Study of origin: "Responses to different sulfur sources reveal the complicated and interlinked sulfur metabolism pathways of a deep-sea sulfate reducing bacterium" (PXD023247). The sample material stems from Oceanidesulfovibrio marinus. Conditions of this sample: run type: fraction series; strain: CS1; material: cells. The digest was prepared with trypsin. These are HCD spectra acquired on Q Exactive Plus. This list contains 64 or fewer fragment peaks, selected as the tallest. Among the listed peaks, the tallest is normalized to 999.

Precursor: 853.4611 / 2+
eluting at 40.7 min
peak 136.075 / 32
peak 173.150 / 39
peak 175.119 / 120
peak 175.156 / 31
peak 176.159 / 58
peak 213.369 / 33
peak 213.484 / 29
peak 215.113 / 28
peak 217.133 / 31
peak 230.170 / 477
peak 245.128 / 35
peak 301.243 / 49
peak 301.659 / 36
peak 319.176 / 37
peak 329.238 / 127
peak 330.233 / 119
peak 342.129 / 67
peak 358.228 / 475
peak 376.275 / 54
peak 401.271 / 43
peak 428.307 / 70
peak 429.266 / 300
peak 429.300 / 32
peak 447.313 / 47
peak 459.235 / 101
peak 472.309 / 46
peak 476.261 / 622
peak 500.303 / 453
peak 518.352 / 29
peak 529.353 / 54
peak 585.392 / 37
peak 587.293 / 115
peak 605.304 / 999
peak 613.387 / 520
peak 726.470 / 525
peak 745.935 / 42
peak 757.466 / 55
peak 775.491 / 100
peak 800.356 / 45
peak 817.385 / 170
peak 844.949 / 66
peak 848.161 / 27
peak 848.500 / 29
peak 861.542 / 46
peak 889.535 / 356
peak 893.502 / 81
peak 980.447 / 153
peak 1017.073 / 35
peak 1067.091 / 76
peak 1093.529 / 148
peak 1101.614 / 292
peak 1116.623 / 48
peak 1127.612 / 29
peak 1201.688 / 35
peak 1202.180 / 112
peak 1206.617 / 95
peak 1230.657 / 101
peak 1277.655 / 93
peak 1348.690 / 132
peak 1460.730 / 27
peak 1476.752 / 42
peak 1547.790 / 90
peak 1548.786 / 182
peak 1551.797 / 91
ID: (tmt)-QAAILYPDEPFGR, firm
Mods: a TMT 6/10/11-plex tag on the N-terminus
Chemical formula: C76[13C]4H121N18[15N]O22
Mass error: +2.2 ppm
Bond coverage: 9 of 12
Protein match: Leucine-binding protein domain-containing protein (DQK91_20595, A0A6P1ZBK3)
Position in protein: 412-424
Species: Oceanidesulfovibrio marinus
Residues whose order the peaks leave open: P7-D8, P10-G12
Peak annotations:
peak 136.075 / 32 = Imm-Y
peak 173.150 / 39 = unknown
peak 175.119 / 120 = y1
peak 175.156 / 31 = unknown
peak 176.159 / 58 = unknown
peak 213.369 / 33 = unknown
peak 213.484 / 29 = unknown
peak 215.113 / 28 = y2-NH3
peak 217.133 / 31 = int(PF-CO)
peak 230.170 / 477 = whole tag
peak 245.128 / 35 = int(PF)
peak 301.243 / 49 = unknown
peak 301.659 / 36 = unknown
peak 319.176 / 37 = unknown
peak 329.238 / 127 = unknown
peak 330.233 / 119 = a1
peak 342.129 / 67 = int(PDE)
peak 358.228 / 475 = b1
peak 376.275 / 54 = unknown
peak 401.271 / 43 = a2
peak 428.307 / 70 = unknown
peak 429.266 / 300 = b2
peak 429.300 / 32 = unknown
peak 447.313 / 47 = unknown
peak 459.235 / 101 = y4-NH3
peak 472.309 / 46 = a3
peak 476.261 / 622 = y4
peak 500.303 / 453 = b3
peak 518.352 / 29 = unknown
peak 529.353 / 54 = unknown
peak 585.392 / 37 = a4
peak 587.293 / 115 = y5-H2O
peak 605.304 / 999 = y5
peak 613.387 / 520 = b4
peak 726.470 / 525 = b5
peak 745.935 / 42 = unknown
peak 757.466 / 55 = unknown
peak 775.491 / 100 = unknown
peak 800.356 / 45 = y7-NH3
peak 817.385 / 170 = y7
peak 844.949 / 66 = p-NH3^2
peak 848.161 / 27 = unknown
peak 848.500 / 29 = unknown
peak 861.542 / 46 = a6
peak 889.535 / 356 = b6
peak 893.502 / 81 = unknown
peak 980.447 / 153 = y8
peak 1017.073 / 35 = unknown
peak 1067.091 / 76 = unknown
peak 1093.529 / 148 = y9
peak 1101.614 / 292 = b8
peak 1116.623 / 48 = unknown
peak 1127.612 / 29 = unknown
peak 1201.688 / 35 = unknown
peak 1202.180 / 112 = unknown
peak 1206.617 / 95 = y10
peak 1230.657 / 101 = b9
peak 1277.655 / 93 = y11
peak 1348.690 / 132 = y12
peak 1460.730 / 27 = unknown
peak 1476.752 / 42 = unknown
peak 1547.790 / 90 = unknown
peak 1548.786 / 182 = unknown
peak 1551.797 / 91 = unknown
Apparently also in the isolation window: (tmt)-VVTVEAELNK(tmt)EDGSLAAK(tmt), 3+, precursor 854.17. Ions: y1 (376.275); b2 (428.307); y2 (447.313); y3 (518.352); b3 (529.353); b5 (757.466); y6 (775.491)